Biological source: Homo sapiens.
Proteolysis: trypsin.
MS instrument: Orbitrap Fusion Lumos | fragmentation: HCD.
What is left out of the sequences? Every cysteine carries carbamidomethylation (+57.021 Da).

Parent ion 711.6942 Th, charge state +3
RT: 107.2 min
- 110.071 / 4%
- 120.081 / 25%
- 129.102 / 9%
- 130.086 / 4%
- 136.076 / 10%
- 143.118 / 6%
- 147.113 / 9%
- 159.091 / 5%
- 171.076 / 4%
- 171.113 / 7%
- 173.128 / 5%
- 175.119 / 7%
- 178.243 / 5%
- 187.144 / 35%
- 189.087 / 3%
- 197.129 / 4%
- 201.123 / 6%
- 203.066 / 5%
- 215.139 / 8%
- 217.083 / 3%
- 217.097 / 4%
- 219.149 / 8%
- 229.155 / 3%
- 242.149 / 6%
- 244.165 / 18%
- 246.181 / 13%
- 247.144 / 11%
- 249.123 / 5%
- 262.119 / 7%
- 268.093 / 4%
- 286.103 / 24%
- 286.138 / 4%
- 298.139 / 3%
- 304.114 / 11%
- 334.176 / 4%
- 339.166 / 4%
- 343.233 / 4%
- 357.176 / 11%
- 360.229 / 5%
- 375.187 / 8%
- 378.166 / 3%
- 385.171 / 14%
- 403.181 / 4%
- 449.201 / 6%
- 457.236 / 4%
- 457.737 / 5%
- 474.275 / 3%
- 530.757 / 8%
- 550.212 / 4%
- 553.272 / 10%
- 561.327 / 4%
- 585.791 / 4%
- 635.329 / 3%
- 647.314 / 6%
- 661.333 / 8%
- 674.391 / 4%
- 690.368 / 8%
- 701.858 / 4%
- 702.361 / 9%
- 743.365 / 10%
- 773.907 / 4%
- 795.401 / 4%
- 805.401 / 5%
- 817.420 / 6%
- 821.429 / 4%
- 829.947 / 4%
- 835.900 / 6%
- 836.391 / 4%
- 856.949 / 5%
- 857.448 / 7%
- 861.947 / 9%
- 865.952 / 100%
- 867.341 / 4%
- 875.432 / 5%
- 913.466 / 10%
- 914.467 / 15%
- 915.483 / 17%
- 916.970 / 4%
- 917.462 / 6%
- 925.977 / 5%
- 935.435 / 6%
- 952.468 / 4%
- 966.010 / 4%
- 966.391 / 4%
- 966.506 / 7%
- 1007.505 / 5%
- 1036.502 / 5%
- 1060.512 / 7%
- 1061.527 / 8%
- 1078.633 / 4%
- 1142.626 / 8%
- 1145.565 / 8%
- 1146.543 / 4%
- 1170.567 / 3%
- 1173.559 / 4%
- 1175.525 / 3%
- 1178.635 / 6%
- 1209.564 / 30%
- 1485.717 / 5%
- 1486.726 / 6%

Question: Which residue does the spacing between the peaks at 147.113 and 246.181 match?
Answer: Observed 99.068, residue mass 99.068, matched to valine (V).

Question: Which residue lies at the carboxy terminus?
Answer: Lysine, symbol K.

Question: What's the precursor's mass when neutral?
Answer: Applying (m/z − 1.00728) × 3 yields 2132.061 Da.

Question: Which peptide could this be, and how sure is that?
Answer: SDTVPSPRDLQ[Deamidated]FVEVTDVK
ID confidence: 95%

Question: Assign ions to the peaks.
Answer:
ion	m/z
y1+	147.113
y2+	246.181
y5+	561.327
y6+	690.368
y10+	1178.635
y13++	773.907
y14++	817.420
y15++	865.952
y16++	915.483
y17++	966.010
b2+	203.066
b3+	304.114
b4+	403.181
y1-H2O+	129.102
y1-NH3+	130.086
y2-NH3+	229.155
y15-H2O++	856.949
b3-H2O+	286.103
b4-H2O+	385.171
a4+	375.187
internal PSPRD	553.272
imm. F	120.081
y15-H2O++ isotope	857.448
y17++ isotope	966.506

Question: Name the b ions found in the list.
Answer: b2, b3 and b4.

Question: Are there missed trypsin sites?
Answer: n = 1; after R8.

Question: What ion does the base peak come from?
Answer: The signal at m/z 865.952 is annotated y15++: the last 15 residues (PSPRDLQFVEVTDVK), charge 2+.